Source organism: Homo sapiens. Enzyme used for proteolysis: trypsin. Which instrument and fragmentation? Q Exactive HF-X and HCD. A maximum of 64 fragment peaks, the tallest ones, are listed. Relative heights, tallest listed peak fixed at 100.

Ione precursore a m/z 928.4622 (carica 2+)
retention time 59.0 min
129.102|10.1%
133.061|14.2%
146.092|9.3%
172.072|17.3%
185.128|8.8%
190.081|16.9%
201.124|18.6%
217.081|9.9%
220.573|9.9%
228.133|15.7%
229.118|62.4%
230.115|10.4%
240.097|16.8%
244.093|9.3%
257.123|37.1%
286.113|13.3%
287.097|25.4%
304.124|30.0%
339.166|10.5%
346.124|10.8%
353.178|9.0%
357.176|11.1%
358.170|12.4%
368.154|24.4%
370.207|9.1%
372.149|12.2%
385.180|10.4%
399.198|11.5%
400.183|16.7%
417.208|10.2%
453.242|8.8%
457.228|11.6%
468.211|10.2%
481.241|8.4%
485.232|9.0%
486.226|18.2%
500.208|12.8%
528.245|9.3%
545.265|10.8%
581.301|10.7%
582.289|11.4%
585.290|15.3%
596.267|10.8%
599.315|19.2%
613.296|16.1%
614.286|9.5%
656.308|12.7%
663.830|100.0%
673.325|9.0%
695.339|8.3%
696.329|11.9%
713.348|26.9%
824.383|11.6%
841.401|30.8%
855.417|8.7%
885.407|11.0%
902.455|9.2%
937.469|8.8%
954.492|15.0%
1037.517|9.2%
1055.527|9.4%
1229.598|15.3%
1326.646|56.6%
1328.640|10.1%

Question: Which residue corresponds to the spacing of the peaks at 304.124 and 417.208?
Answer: The two peaks differ by 113.084; this matches leucine or isoleucine (L/I), residue mass 113.084.

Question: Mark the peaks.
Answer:
* 133.061 = y1 +N
* 190.081 = y2 +G
* 304.124 = y3 +N
* 417.208 = y4 +L
* 545.265 = y5 +Q
* 673.325 = y6 +Q
* 229.118 = b2 +VE
* 457.228 = b4 +ID
* 585.290 = b5 +Q
* 713.348 = b6 +Q
* 841.401 = b7 +Q
* 954.492 = b8 +L
* 1055.527 = b9 +T
* 172.072 = y2-H2O
* 286.113 = y3-H2O
* 287.097 = y3-NH3
* 399.198 = y4-H2O
* 400.183 = y4-NH3
* 528.245 = y5-NH3
* 885.407 = y8-NH3
* 695.339 = b6-H2O
* 824.383 = b7-NH3
* 937.469 = b8-NH3
* 1037.517 = b9-H2O
* 201.124 = a2
* 357.176 = int. IDQ
* 358.170 = int. TQQ
* 370.207 = int. QQL
* 372.149 = int. DQQ
* 385.180 = int. QQQ
* 485.232 = int. IDQQ
* 486.226 = int. TQQQ
* 500.208 = int. DQQQ

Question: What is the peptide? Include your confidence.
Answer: VEIDQQQLTQQQLNGN
Estimated confidence: 99%
Other possibilities: -

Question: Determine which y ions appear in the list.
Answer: y1, y2, y3, y4, y5 and y6.

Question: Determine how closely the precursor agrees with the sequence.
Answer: Computed m/z 928.4609, giving +1.4 ppm error.